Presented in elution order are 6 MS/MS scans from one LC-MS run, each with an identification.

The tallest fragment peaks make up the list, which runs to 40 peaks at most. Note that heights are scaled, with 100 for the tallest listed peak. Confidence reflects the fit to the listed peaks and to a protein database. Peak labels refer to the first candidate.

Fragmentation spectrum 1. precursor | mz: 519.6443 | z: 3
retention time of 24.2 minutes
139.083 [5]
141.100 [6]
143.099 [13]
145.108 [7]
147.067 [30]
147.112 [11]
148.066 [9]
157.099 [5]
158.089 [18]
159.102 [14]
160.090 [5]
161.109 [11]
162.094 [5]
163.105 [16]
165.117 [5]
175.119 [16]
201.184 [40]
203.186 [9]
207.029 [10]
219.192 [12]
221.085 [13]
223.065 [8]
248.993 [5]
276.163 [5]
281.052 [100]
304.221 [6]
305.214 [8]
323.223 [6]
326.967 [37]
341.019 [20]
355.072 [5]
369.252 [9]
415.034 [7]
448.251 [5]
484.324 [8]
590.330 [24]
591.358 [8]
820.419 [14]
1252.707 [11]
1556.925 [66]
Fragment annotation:
| m/z | ion |
|---|---|
| 175.119 | y1 |
| 276.163 | y2 |
| 448.251 | y4 |
| 590.330 | y6 |
| 820.419 | y8 |
| 1556.925 | parent |
| 305.214 | tag ion |
Hits:
1. (itraq8)-K(itraq8)TEAAATTR [90%]

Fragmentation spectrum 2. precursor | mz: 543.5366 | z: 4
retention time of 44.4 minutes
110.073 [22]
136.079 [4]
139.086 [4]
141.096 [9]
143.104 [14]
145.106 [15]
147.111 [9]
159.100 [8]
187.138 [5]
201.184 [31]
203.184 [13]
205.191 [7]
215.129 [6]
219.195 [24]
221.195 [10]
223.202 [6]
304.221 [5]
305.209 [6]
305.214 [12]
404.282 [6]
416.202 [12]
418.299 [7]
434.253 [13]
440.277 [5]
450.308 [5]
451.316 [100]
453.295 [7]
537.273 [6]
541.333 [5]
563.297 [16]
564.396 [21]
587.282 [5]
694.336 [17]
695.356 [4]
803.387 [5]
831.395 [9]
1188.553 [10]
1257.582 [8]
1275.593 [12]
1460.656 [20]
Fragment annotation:
| m/z | ion |
|---|---|
| 451.316 | y1 |
| 564.396 | y2 |
| 434.253 | b1 |
| 563.297 | b2 |
| 694.336 | b3 |
| 831.395 | b4 |
| 416.202 | b4²⁺ |
| 1188.553 | b7 |
| 1275.593 | b8 |
| 1460.656 | b10 |
| 1257.582 | b8-H2O |
| 110.073 | imm. H |
| 305.214 | tag ion |
Hits:
1. (itraq8)-EEMHLEDSANFIK(itraq8) [99%]

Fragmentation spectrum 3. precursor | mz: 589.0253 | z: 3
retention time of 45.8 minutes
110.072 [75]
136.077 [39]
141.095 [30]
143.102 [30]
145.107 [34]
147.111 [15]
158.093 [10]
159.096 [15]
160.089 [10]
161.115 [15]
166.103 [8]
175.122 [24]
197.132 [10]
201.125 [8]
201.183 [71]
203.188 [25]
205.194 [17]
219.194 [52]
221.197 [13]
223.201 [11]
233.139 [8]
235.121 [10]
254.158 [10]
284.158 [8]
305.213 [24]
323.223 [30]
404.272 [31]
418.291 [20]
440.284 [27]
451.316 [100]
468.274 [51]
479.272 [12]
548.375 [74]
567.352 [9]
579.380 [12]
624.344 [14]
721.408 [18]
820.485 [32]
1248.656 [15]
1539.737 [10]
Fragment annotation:
| m/z | ion |
|---|---|
| 451.316 | y1 |
| 548.375 | y2 |
| 468.274 | b1 |
| 721.408 | b4 |
| 820.485 | b5 |
| 479.272 | b6²⁺ |
| 440.284 | a1 |
| 110.072 | imm. H |
| 136.077 | imm. Y |
| 305.213 | tag ion |
Hits:
1. (itraq8)-YPVGVHFLPK(itraq8) [99%]

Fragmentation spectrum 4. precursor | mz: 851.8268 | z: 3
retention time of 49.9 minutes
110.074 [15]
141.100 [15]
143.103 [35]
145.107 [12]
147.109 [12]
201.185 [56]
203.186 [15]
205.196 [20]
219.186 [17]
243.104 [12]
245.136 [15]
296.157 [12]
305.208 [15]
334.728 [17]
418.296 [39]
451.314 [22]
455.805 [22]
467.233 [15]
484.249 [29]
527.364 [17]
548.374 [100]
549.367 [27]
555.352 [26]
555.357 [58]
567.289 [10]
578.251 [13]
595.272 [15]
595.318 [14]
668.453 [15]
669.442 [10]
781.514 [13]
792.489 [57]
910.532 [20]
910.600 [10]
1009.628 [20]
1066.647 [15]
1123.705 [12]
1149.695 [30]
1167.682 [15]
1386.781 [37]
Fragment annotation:
| m/z | ion |
|---|---|
| 451.314 | y1 |
| 548.374 | y2 |
| 792.489 | y4 |
| 1386.781 | y10 |
| 418.296 | b1 |
| 555.357 | b2 |
| 668.453 | b3 |
| 334.728 | b3²⁺ |
| 781.514 | b4 |
| 1009.628 | b6 |
| 1066.647 | b7 |
| 1167.682 | b8 |
| 1149.695 | b8-H2O |
| 527.364 | a2 |
| 296.157 | int TPP |
| 110.074 | imm. H |
Hits:
1. (itraq8)-LHIIEVGTPPTGNQPFPK(itraq8) [99%]

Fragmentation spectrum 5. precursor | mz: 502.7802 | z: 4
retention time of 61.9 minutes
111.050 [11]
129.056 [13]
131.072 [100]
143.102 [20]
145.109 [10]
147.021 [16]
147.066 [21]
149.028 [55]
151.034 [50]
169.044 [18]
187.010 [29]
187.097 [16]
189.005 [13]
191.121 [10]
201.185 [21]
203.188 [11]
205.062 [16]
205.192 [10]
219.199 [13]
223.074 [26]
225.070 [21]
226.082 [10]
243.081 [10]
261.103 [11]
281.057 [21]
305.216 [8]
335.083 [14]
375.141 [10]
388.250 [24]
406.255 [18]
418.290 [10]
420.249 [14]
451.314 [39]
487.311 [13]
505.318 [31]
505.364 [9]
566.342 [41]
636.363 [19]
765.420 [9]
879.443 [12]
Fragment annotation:
| m/z | ion |
|---|---|
| 451.314 | y1 |
| 566.342 | y2 |
| 406.255 | b1 |
| 505.318 | b2 |
| 636.363 | b3 |
| 765.420 | b4 |
| 879.443 | b5 |
| 487.311 | b2-H2O |
Hits:
1. (itraq8)-TVMENFVAFVDK(itraq8) [99%]

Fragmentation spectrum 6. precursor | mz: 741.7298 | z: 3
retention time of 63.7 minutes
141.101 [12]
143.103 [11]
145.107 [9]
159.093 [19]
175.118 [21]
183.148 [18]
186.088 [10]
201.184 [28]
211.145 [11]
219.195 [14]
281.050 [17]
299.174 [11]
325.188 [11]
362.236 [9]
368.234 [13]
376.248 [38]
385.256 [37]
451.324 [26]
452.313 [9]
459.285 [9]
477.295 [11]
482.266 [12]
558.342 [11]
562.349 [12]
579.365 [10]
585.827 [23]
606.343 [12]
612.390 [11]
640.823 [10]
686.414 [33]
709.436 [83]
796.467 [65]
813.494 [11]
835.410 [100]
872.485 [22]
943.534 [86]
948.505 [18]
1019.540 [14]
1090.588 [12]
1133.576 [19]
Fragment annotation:
| m/z | ion |
|---|---|
| 175.118 | y1 |
| 385.256 | y3 |
| 612.390 | y5 |
| 709.436 | y6 |
| 796.467 | y7 |
| 943.534 | y8 |
| 1090.588 | y9 |
| 376.248 | b1 |
| 477.295 | b2 |
| 606.343 | b3 |
| 835.410 | b5 |
| 948.505 | b6 |
| 1019.540 | b7 |
| 1133.576 | b8 |
| 368.234 | y3-NH3 |
| 482.266 | y4-NH3 |
| 459.285 | b2-H2O |
| 183.148 | int PL-CO |
| 186.088 | int AN |
| 211.145 | int PL |
| 299.174 | int IAN |
| 325.188 | int PLN |
Hits:
1. (itraq8)-ATENDIANFFSPLNPIR [99%]

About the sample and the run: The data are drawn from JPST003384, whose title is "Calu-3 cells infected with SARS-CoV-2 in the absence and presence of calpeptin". Source organism: Homo sapiens. Experimental condition: strain: Calu-3; material: cells. Proteolytic enzyme: trypsin. MS instrument: TripleTOF 5600.